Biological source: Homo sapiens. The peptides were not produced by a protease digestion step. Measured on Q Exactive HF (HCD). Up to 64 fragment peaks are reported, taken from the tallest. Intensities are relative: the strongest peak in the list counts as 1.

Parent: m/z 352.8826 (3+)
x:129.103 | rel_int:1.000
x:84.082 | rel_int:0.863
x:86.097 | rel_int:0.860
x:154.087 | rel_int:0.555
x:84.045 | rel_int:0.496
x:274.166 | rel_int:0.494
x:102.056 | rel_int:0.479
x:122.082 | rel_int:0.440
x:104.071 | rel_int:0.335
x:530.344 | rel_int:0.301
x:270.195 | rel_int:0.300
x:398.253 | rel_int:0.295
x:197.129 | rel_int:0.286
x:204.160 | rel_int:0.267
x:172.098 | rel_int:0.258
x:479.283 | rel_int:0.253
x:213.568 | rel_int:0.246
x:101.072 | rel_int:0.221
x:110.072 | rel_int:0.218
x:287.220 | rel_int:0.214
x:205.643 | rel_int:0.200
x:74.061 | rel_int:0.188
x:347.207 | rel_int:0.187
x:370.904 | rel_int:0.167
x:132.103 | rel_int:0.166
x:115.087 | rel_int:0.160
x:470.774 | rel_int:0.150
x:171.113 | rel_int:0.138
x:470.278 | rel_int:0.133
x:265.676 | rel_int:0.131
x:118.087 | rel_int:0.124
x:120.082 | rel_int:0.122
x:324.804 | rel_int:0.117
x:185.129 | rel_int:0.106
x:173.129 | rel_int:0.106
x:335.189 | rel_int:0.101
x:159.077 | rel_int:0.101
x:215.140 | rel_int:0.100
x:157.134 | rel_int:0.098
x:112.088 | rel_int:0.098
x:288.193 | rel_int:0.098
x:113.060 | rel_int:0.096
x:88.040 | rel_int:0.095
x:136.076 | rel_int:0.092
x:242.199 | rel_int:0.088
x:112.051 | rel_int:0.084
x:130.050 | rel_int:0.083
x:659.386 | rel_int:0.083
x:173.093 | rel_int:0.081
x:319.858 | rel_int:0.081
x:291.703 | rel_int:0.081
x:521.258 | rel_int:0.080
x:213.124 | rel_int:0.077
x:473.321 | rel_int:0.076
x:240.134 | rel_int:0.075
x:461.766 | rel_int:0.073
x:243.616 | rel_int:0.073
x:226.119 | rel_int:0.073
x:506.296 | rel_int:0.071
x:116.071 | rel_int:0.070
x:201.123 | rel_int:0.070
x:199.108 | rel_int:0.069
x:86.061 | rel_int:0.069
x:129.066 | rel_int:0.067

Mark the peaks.
84.045: imm. E-H2O
84.082: imm. K-NH3
86.097: imm. L/I
101.072: imm. Q
102.056: imm. E
112.088: imm. R-NH3
118.087: y1
242.199: a2
265.676: y5^2
270.195: b2
347.207: precursor-NH3^3
398.253: b3
461.766: b8-NH3^2
470.278: b8^2
473.321: y4
530.344: y5
659.386: y6

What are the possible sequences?
RLQEGARKV (very strong)